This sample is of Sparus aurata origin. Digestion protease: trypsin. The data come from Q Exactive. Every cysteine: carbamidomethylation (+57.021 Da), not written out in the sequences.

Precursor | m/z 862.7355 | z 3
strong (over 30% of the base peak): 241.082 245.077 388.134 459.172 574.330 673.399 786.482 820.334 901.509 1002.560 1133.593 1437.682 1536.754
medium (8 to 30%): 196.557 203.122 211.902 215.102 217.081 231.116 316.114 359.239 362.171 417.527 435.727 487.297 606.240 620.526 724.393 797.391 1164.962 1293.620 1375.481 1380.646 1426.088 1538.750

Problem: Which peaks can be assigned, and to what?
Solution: 203.122 (int. VM-CO), 215.102 (int. DV), 217.081 (int. TD), 231.116 (int. VM), 241.082 (b2-H2O), 245.077 (int. DE), 316.114 (int. DEA), 359.239 (y3), 362.171 (int. FDV), 388.134 (b3), 459.172 (b4), 487.297 (y4), 574.330 (y5), 606.240 (b5), 673.399 (y6), 786.482 (y7), 820.334 (b7), 901.509 (y8), 1002.560 (y9), 1133.593 (y10), 1293.620 (y11), 1437.682 (y13), 1536.754 (y14)

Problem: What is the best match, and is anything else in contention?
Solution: (+42.01)-TDEAFDVMVVGSCMTDLVSQALR
Conf.: high

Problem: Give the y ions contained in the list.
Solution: y3, y4, y5, y6, y7, y8, y9, y10, y11, y13 and y14.

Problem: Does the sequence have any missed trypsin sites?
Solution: The peptide contains none.